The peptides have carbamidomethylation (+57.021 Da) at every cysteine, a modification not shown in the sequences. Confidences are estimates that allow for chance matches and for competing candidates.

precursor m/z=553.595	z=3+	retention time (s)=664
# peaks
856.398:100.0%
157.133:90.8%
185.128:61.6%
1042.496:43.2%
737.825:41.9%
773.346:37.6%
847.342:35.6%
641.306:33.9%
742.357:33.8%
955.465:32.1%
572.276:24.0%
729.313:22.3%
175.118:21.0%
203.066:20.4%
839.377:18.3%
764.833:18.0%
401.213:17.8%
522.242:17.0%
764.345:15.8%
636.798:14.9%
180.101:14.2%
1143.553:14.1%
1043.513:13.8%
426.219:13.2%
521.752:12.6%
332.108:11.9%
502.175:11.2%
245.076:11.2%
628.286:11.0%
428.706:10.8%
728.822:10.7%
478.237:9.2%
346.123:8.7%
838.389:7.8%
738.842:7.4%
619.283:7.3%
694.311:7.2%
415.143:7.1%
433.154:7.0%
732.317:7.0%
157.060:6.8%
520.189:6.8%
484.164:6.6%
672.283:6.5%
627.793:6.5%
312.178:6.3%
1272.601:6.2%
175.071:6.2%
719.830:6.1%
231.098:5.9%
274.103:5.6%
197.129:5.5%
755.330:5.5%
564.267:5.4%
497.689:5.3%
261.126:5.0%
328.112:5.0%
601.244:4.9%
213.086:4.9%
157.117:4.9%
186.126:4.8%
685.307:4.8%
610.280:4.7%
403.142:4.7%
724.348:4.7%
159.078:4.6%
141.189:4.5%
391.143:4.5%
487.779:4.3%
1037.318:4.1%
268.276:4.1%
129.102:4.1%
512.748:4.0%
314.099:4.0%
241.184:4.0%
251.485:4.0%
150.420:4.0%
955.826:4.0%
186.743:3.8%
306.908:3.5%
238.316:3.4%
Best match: IASDETSVNTSQNHR (confident)
Modified residues: none
Theoretical neutral mass: 1657.7656 Da
Matched intensity: 75%
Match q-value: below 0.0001
Source protein: RanBP2-type domain-containing protein (npp-7, P91457)
Residues: 63-77
Organism: Caenorhabditis elegans
Measured neutral mass: 1657.763 Da
Stretches of unproven order: S11-Q12
Peak labels: y1+ +R (175.12), y2+ +H (312.18), y3+ +N (426.22), y5+ +SQ (641.31), y6+ +T (742.36), y7+ +N (856.40), y7++ (428.71), y8+ +V (955.47), y8++ (478.24), y9+ +S (1042.50), y9++ (521.75), y10+ +T (1143.55), y10++ (572.28), y11+ +E (1272.60), y11++ (636.80), y12++ +D (694.31), y13++ +S (737.83), y14++ +A (773.35), b2+ +IA (185.13), y6-H2O+ (724.35), y7-H2O+ (838.39), y7-NH3+ (839.38), y9-H2O++ (512.75), y11-H2O++ (627.79), y11-NH3++ (628.29), y12-H2O++ (685.31), y13-H2O++ (728.82), y13-NH3++ (729.31), y14-H2O++ (764.35), y14-NH3++ (764.83), a2+ (157.13), int(SD-CO) (175.07), int(SD) (203.07), int(ET-H2O) (213.09), int(ET) (231.10), int(DE) (245.08), int(ASD) (274.10), int(SDE-H2O) (314.10), int(DET-H2O) (328.11), int(SDE) (332.11), int(DET) (346.12), int(ASDE) (403.14), int(SDET) (433.15)

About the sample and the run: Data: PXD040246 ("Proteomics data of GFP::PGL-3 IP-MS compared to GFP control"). Material from Caenorhabditis elegans was analysed. The sample: material: embryos; treatment: heat stress (26 °C); extract: GFP-Trap immunoprecipitation. The proteins had been digested by trypsin. Data were collected with HCD fragmentation on Orbitrap Exploris 480.